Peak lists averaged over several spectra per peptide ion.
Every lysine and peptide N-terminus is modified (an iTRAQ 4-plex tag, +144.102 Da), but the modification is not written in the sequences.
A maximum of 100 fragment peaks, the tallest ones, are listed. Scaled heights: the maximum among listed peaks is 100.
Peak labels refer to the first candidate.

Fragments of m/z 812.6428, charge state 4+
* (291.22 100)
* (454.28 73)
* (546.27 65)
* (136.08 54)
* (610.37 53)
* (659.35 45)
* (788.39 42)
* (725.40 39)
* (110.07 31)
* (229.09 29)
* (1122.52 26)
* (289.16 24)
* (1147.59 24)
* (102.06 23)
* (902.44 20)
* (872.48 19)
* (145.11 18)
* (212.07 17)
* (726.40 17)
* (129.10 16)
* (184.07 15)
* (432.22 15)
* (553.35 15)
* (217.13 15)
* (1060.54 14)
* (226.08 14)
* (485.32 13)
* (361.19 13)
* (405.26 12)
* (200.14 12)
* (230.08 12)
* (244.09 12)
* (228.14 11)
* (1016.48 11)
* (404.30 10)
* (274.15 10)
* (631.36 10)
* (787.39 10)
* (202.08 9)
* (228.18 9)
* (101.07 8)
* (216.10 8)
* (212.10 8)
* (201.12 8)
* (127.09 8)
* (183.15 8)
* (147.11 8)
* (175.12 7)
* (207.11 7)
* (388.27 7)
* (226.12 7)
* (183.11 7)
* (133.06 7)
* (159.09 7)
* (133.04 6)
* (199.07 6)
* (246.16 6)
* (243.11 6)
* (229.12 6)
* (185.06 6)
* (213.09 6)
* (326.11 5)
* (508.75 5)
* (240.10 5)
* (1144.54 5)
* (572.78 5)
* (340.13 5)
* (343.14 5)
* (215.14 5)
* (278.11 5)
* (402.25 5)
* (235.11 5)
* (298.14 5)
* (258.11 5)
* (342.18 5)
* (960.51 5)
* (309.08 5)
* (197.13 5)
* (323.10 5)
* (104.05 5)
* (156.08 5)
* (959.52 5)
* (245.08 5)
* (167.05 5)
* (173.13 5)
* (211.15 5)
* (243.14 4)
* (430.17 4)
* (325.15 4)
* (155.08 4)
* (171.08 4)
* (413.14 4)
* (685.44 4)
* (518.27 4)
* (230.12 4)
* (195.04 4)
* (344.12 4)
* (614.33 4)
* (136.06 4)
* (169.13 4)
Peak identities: {"101.07": "immonium Q", "102.06": "immonium E", "136.08": "immonium Y", "145.11": "cleaved tag", "246.16": "b1", "291.22": "y1", "342.18": "int. NNI", "343.14": "int. NNN", "361.19": "b2", "430.17": "int. SNNN", "432.22": "b3", "454.28": "y2", "518.27": "a4", "546.27": "b4", "553.35": "y3", "610.37": "y4", "631.36": "a5", "659.35": "b5", "788.39": "b6", "902.44": "b7", "1016.48": "b8", "1144.54": "b9"}
Leading candidate: TDANLENNQNGPFSNNNISTSFNGVYK
Posterior probability: 0.99
PTMs: only the fixed ones | Molecular formula: C133[13C]6H211N39[15N]2O49 | Theoretical neutral mass: 3246.5421 Da | Matched intensity: 46% | Stretches of unproven order: N10-N23

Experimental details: The biological source of the sample is Plasmodium falciparum. For these spectra the fragmentation method was HCD.